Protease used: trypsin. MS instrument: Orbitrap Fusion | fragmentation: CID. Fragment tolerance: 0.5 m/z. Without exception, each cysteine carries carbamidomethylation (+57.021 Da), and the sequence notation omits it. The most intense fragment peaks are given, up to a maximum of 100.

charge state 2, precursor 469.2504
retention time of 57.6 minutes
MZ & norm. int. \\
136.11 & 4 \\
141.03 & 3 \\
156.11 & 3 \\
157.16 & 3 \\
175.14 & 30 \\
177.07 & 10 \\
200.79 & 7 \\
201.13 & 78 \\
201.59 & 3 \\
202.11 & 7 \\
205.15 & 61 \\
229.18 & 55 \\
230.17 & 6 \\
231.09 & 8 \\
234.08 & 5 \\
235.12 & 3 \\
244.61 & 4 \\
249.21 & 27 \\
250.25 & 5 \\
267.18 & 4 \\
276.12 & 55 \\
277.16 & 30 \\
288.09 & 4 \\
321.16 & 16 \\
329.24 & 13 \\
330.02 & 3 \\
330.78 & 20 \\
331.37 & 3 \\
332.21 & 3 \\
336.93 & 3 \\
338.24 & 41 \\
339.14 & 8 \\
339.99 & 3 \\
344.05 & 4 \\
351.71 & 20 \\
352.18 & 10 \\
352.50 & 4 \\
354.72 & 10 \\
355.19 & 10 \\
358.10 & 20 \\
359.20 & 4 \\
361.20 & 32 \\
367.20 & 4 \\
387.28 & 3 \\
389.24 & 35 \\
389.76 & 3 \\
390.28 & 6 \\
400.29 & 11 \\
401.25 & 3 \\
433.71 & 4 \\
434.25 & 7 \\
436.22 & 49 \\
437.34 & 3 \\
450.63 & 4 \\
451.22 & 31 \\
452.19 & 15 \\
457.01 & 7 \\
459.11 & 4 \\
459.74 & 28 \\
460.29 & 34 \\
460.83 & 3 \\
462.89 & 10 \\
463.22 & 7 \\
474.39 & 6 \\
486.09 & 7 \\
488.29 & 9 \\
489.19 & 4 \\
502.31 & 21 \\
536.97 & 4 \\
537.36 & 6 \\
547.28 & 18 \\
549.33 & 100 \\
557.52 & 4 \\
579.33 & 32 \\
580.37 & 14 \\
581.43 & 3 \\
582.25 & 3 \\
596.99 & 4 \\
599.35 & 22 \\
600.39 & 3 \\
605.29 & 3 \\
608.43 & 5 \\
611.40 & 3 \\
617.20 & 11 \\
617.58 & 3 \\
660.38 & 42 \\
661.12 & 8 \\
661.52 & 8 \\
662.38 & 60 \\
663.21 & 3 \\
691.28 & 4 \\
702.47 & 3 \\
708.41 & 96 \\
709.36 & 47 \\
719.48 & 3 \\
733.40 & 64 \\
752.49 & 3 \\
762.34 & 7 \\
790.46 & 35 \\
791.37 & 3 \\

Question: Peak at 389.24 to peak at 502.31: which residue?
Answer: The gap equals 113.07 and corresponds to leucine or isoleucine (L/I), which has a residue mass of 113.08.

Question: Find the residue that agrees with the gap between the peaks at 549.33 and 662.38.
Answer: A residue mass of 113.08, that of leucine or isoleucine (L/I), matches the observed gap of 113.05.

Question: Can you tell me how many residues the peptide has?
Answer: The peptide is 9 residues long.

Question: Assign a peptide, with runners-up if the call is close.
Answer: FGALLDSSK
Confidence: high

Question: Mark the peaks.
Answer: y2 (234.08), y3 (321.16), y4 (436.22), y5 (549.33), y6 (662.38), y7 (733.40), y8 (790.46), b2 (205.15), b3 (276.12), b4 (389.24), b5 (502.31), b6 (617.20), b6-H2O (599.35), a2 (177.07), precursor-H2O 2+ (460.29), y4 isotope (437.34), b6-H2O isotope (600.39), y6 isotope (663.21)

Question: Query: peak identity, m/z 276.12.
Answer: The peak at m/z 276.12 is assigned to b3, which represents the first 3 residues (FGA), charge 1+.

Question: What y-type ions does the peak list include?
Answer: y2, y3, y4, y5, y6, y7 and y8.

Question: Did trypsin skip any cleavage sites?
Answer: Zero.